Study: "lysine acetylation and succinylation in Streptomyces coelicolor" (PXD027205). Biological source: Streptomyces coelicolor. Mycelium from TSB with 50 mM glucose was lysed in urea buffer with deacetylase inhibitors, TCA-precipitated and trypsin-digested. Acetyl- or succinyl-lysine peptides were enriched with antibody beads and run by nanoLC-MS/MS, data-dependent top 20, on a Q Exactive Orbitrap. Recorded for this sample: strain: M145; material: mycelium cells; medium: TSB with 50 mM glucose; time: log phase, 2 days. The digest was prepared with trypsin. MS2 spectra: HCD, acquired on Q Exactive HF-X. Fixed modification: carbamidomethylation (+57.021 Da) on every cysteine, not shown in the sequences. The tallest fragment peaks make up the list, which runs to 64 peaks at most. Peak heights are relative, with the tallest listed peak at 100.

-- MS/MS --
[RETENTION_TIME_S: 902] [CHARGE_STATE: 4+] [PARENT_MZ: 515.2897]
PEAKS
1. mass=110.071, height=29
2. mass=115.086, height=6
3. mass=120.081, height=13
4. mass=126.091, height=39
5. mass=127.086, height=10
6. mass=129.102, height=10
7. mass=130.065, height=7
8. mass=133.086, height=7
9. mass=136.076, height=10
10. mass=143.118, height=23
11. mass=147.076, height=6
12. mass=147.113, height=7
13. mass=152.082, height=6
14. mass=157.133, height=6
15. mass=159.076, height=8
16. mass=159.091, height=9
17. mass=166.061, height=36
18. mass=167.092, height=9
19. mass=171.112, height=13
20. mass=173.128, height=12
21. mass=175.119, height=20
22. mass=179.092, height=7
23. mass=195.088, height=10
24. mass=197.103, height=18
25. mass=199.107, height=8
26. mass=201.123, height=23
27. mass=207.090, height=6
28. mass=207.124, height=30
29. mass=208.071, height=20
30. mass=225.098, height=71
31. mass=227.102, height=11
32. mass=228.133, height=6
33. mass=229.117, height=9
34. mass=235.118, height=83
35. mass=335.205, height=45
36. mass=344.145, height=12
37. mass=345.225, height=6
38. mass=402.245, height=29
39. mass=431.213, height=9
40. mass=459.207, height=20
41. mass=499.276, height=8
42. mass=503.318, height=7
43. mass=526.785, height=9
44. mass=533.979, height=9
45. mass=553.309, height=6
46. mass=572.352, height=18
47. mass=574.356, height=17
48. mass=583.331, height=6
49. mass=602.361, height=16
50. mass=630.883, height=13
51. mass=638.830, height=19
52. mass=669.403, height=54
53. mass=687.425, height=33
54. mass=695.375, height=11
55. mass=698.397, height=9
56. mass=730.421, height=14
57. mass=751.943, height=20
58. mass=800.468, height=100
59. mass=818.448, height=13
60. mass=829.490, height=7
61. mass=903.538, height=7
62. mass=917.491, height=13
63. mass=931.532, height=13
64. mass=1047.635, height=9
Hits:
1. SHPHPELGRPPALPK(+42.01)GGLR, probability 99%
Modifications: acetylation on K15
Monoisotopic mass: 2057.1283 Da
Precursor error: +0.7 ppm
Bonds covered: 13 of 18
Species: Streptomyces coelicolor
Precursor neutral mass: 2057.130 Da
Residues the ladder does not order: S1-H2, P3-H4, P10-A12, G17-L18
Interpreted peaks: y1 175.119, y3 345.225, y4 402.245, y5 572.352, y6 669.403, y6++ 335.205, y10 1047.635, y11++ 602.361, y12++ 630.883, y13++ 687.425, y14++ 751.943, y15++ 800.468, y15+++ 533.979, b2 225.098, b4 459.207, b12++ 638.830, b13++ 695.375, b2-H2O 207.090, a2 197.103, a4 431.213, int. LG 171.112, int. PE-CO 199.107, int. HP-CO 207.124, int. PE 227.102, int. K(+42.01)G 228.133, int. HP 235.118, int. PELGR 553.309, imm H 110.071, imm K(ac)-NH3 126.091, imm K(ac) 143.118